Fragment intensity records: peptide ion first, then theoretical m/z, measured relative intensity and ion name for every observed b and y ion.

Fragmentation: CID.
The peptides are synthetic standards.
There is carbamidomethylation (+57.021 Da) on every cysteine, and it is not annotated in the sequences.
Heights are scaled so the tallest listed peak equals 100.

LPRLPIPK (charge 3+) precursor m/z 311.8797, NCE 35
227.655 3 y4^2+
240.668 3 b4^2+
244.166 10 y2
289.195 8 b5^2+
345.737 7 b6^2+
362.247 4 y6^2+
410.774 100 y7^2+
454.302 2 y4
480.329 2 b4
577.382 2 b5

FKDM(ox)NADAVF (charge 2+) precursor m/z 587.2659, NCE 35
166.086 3 y1
265.155 7 y2
276.171 6 b2
336.192 1 y3
391.198 1 b3
419.674 2 b7^2+
451.219 2 y4
455.192 14 b8^2+
504.726 100 b9^2+
513.732 4 y9^2+
522.256 2 y5
538.233 4 b4
652.276 2 b5
723.313 5 b6
838.340 7 b7
898.361 3 y8
909.377 24 b8
1008.445 51 b9

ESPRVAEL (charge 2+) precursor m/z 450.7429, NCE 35
132.102 67 y1
217.082 22 b2
261.145 100 y2
314.135 11 b3
332.182 28 y3
342.706 78 y6^2+
385.196 61 b7^2+
431.250 28 y4
470.236 6 b4
569.304 11 b5
587.351 6 y5
640.341 33 b6
684.404 78 y6
769.384 39 b7

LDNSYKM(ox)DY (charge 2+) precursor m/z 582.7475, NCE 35
182.081 19 y1
229.118 27 b2
297.108 19 y2
343.161 8 b3
411.671 10 y6^2+
430.193 14 b4
434.697 4 b7^2+
444.144 13 y3
468.692 29 y7^2+
492.211 100 b8^2+
526.206 4 y8^2+
572.238 41 y4
593.257 8 b5
721.352 11 b6
735.302 44 y5
822.334 28 y6
868.387 24 b7
936.377 53 y7
983.414 52 b8
1051.404 11 y8

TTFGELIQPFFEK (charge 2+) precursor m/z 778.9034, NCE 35
276.155 3 y2
423.224 8 y3
536.235 5 b5
570.292 4 y4
604.322 1 y10^2+
649.319 21 b6
667.345 100 y5
677.856 37 y11^2+
728.380 2 y12^2+
762.403 36 b7
795.404 48 y6
890.462 41 b8
908.488 46 y7
1021.572 28 y8
1134.583 7 b10
1150.614 5 y9
1207.636 15 y10
1281.651 11 b11
1354.704 6 y11
1410.694 5 b12

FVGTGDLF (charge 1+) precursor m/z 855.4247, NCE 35
394.197 7 y3
405.213 5 b4
462.235 5 b5
552.266 16 y5
577.262 36 b6
609.288 98 y6
690.346 100 b7
708.356 7 y7

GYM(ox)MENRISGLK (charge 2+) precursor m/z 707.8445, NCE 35
221.092 3 b2
260.197 10 y2
317.218 20 y3
368.127 15 b3
394.243 2 y7^2+
404.250 44 y4
449.681 2 b7^2+
458.764 5 y8^2+
499.168 10 b4
506.223 2 b8^2+
517.334 22 y5
524.284 22 y9^2+
549.739 3 b9^2+
578.250 10 b10^2+
597.802 58 y10^2+
628.211 7 b5
634.792 12 b11^2+
673.436 12 y6
679.334 100 y11^2+
787.478 61 y7
898.355 25 b7
916.521 44 y8
1011.439 42 b8
1047.562 44 y9
1098.471 29 b9
1155.492 29 b10
1194.597 5 y10
1268.576 69 b11

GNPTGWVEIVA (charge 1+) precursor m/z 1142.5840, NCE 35
613.273 4 b6
712.341 10 b7
841.384 8 b8
954.468 64 b9
971.520 14 y9
1053.536 100 b10
1085.563 2 y10